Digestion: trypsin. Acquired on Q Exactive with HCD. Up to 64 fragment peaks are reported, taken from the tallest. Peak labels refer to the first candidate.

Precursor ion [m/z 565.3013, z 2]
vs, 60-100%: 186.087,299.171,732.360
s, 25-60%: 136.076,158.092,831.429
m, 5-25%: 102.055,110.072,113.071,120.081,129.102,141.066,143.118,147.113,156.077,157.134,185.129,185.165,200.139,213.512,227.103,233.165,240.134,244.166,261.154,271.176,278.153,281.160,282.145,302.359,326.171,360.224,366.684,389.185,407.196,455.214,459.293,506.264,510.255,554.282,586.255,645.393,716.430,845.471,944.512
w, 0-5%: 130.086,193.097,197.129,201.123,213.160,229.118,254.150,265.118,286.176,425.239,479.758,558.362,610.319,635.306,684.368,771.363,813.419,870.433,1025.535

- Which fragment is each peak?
  147.113 = y1; 278.153 = y2; 407.196 = y3; 506.264 = y4; 635.306 = y5; 732.360 = y6; 366.684 = y6++; 831.429 = y7; 944.512 = y8; 186.087 = b2; 299.171 = b3; 129.102 = y1-H2O; 130.086 = y1-NH3; 389.185 = y3-H2O; 813.419 = y7-H2O; 281.160 = b3-H2O; 282.145 = b3-NH3; 158.092 = a2; 271.176 = a3; 157.134 = internal AI-CO; 185.129 = internal AI; 185.165 = internal IV-CO; 197.129 = internal VP; 201.123 = internal EV-CO; 213.160 = internal IV; 227.103 = internal PE; 229.118 = internal EV; 326.171 = internal VPE; 425.239 = internal VPEV; 455.214 = internal PEVE; 586.255 = internal PEVEM; 102.055 = immonium E

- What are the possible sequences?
  NAIVPEVEMK, probability 99%